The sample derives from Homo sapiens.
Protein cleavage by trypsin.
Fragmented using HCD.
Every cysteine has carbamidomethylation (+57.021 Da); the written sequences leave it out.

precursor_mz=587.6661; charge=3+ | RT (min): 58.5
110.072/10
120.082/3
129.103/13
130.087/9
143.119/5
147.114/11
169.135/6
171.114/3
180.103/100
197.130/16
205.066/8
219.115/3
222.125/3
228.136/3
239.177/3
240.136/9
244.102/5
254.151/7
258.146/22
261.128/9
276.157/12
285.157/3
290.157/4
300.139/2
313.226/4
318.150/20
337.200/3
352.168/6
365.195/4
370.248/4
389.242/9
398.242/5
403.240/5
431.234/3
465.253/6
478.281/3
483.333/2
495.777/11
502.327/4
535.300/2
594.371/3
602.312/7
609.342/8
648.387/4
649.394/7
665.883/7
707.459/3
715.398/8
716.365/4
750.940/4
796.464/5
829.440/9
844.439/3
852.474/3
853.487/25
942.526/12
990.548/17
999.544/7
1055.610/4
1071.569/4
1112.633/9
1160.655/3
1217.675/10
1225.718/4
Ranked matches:
  LM(+15.99)GLIGGIHGFFLIEK 99%
Modified residues: oxidation on M2; Calculated mass: 1759.9695 Da; From protein: Zinc transporter ZIP12 (SLC39A12, Q504Y0); Taxon: Homo sapiens; Neutral mass: 1759.976 Da
Ions assigned: 110.072 = imm(H) | 120.082 = imm(F) | 129.103 = y1-H2O | 130.087 = y1-NH3 | 143.119 = internal GL-CO | 147.114 = y1 | 171.114 = internal GL | 197.130 = b2-CH4SO | 205.066 = internal M(+15.99)G | 228.136 = internal IGG | 254.151 = b3-CH4SO | 258.146 = y2-H2O | 261.128 = b2 | 276.157 = y2 | 290.157 = a3 | 300.139 = b3-H2O | 318.150 = b3 | 352.168 = internal GFF | 365.195 = internal GGIH | 389.242 = y3 | 403.240 = a4 | 431.234 = b4 | 465.253 = internal GFFL | 495.777 = y8²⁺ | 502.327 = y4 | 609.342 = y11²⁺ | 649.394 = y5 | 665.883 = y12²⁺ | 750.940 = y14²⁺ | 796.464 = y6 | 853.487 = y7 | 990.548 = y8 | 1160.655 = y10 | 1217.675 = y11